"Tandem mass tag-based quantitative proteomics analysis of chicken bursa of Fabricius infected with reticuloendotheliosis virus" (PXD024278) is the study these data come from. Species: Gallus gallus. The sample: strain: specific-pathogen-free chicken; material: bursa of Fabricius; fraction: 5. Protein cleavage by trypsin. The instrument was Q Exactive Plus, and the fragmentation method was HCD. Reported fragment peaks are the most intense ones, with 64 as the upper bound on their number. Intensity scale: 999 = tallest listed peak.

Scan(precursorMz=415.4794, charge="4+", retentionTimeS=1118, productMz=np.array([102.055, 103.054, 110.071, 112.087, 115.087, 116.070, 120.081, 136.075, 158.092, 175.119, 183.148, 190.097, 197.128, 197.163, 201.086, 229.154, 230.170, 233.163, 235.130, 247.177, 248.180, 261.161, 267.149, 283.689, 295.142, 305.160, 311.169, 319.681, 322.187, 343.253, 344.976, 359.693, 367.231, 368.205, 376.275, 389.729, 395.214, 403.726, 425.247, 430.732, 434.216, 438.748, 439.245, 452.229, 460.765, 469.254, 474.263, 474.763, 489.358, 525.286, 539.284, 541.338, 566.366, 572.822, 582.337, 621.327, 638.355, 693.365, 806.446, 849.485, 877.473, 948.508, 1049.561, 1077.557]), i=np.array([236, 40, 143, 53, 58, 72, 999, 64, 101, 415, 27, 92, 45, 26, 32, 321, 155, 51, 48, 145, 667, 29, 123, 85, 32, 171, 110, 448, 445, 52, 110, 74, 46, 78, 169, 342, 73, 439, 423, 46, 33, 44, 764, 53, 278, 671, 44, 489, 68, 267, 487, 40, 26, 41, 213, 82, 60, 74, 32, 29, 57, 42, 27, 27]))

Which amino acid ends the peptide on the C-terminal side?
R, that is, arginine.

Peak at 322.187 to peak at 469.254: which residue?
The gap amounts to 147.067; the matching residue is phenylalanine (F) at residue mass 147.068.

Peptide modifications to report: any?
Yes, a TMT 6/10/11-plex tag on the N-terminus.

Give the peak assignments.
m/z 175.119: y1 +R
m/z 322.187: y2 +F
m/z 469.254: y3 +F
m/z 235.130: y3²⁺
m/z 582.337: y4 +L
m/z 367.231: b1 +[TMT6plex]-H
m/z 638.355: b3 +RD
m/z 319.681: b3²⁺
m/z 368.205: b4²⁺ +P
m/z 806.446: b5 +A
m/z 403.726: b5²⁺
m/z 439.245: b6²⁺ +A
m/z 474.763: b7²⁺ +A
m/z 1077.557: b8 +E
m/z 539.284: b8²⁺
m/z 158.092: y1-NH3
m/z 305.160: y2-NH3
m/z 452.229: y3-NH3
m/z 693.365: y5-H2O
m/z 621.327: b3-NH3
m/z 311.169: b3-NH3²⁺
m/z 359.693: b4-NH3²⁺
m/z 395.214: b5-NH3²⁺
m/z 430.732: b6-NH3²⁺
m/z 1049.561: a8
m/z 201.086: int(AE)
m/z 233.163: int(LF-CO)
m/z 261.161: int(LF)
m/z 267.149: int(FF-CO)
m/z 295.142: int(FF)
m/z 102.055: E immonium
m/z 110.071: H immonium
m/z 112.087: R-NH3 immonium
m/z 120.081: F immonium
m/z 230.170: whole tag

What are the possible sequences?
[TMT6plex]-HRDPAAAELFFR
Match confidence: 0.99
Also possible: nothing close

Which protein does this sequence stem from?
Nicotinate phosphoribosyltransferase (NAPRT, A0A8V0Y6N9), residues 22 to 33.

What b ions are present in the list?
b1, b3, b4, b5, b6, b7 and b8.

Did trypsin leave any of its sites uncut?
Yes: after R2 (1 in all).

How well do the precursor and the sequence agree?
Computed m/z 415.4796, giving -0.4 ppm error.